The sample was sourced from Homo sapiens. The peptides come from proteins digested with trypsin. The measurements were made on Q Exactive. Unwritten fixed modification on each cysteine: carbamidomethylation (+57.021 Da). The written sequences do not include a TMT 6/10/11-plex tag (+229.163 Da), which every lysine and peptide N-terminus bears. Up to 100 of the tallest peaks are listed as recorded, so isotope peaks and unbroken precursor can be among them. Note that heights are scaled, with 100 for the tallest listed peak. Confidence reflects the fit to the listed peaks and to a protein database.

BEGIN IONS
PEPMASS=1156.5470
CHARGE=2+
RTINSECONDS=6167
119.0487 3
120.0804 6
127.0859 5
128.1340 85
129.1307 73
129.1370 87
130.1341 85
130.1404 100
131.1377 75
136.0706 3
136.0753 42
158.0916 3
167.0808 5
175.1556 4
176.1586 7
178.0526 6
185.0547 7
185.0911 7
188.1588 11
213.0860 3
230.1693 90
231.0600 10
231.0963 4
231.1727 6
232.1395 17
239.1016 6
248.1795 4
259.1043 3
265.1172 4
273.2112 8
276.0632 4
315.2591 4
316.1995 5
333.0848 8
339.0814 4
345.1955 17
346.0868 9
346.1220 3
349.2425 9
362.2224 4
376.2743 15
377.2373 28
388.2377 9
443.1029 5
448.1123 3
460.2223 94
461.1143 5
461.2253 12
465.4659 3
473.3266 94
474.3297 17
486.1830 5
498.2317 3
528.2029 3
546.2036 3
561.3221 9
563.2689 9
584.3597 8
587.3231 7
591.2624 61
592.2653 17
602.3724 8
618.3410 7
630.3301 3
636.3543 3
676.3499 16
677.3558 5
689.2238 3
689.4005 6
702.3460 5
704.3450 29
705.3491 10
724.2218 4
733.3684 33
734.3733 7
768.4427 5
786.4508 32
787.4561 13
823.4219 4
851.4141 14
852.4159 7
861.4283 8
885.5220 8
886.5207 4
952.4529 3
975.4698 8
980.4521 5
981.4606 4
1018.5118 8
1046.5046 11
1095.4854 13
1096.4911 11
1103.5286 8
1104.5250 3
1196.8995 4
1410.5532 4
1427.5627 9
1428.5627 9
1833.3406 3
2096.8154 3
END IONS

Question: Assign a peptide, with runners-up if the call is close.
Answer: DDMIFEDCGDVPSEPK [99%]

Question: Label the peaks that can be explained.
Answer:
120.08	immonium F
128.13	reporter ion
129.13	reporter ion
129.14	reporter ion
130.13	reporter ion
130.14	reporter ion
131.14	reporter ion
167.08	int. PS-H2O
185.09	int. PS
230.17	whole tag
231.17	whole tag isotope
276.06	int. DC
333.08	int. DCG
345.20	b1
376.27	y1
448.11	int. DCGD
460.22	b2
461.23	b2 isotope
473.33	y2
474.33	y2 isotope
563.27	a3
584.36	y3-H2O
591.26	b3
592.27	b3 isotope
602.37	y3
676.35	a4
677.36	a4 isotope
689.40	y4
704.35	b4
705.35	b4 isotope
768.44	y5-H2O
786.45	y5
787.46	y5 isotope
823.42	a5
851.41	b5
852.42	b5 isotope
885.52	y6
886.52	y6 isotope
980.45	b6
981.46	b6 isotope
1095.49	b7
1096.49	b7 isotope
1427.56	b10
1428.56	b10 isotope

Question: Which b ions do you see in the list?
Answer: b1, b2, b3, b4, b5, b6, b7 and b10.

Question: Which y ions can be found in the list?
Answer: y1, y2, y3, y4, y5 and y6.

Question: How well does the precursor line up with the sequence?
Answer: The theoretical m/z is 1156.5450, which gives an error of +1.8 ppm.

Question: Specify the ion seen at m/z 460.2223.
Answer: The annotation at m/z 460.2223 is b2, which stands for the first 2 residues (DD), charge 1+.